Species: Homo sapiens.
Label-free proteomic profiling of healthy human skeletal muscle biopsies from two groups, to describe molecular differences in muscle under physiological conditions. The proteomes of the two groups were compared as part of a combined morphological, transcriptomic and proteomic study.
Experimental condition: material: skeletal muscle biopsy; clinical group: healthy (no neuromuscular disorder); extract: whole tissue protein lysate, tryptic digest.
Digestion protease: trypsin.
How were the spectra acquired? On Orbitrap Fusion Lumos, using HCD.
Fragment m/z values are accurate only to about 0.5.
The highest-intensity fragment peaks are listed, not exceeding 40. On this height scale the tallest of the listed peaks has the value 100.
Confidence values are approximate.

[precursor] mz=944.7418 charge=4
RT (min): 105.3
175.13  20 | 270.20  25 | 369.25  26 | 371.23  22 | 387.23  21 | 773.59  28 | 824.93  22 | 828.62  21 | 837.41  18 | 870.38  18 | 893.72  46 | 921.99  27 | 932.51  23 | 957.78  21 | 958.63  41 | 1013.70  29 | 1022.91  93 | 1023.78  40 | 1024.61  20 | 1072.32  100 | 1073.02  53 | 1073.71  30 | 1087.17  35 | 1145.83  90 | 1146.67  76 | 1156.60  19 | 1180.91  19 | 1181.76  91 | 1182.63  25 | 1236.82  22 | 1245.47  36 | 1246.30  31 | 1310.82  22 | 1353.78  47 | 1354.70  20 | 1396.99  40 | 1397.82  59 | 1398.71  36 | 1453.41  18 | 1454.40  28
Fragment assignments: y1 +R = 175.13 | y7 = 932.51 | y9 +SH = 1156.60 | y12++ +FLQ(+0.98) = 773.59 | y13++ +Q = 837.41 | y15++ +EL = 958.63 | y16++ +E = 1022.91 | y17++ +V = 1072.32 | y18++ +F = 1145.83 | y19++ +A = 1181.76 | y20++ +Q = 1245.47 | y22++ +SE = 1353.78 | y23++ +S = 1396.99 | b4 = 387.23 | b8 = 870.38 | b23++ = 1310.82 | y20-H2O++ = 1236.82 | y20-H2O+++ = 824.93 | b3-H2O = 270.20 | b4-H2O = 369.25 | b17-H2O++ = 921.99
Assignment: LSSVIQELLSSEQAFVEELQFLQ(+0.98)SHHLQHLER
ID confidence: 80%
Could also be: LSSVIQELLSSEQAFVEELQ(+0.98)FLQSHHLQHLER [10%]
Protein's organism: Homo sapiens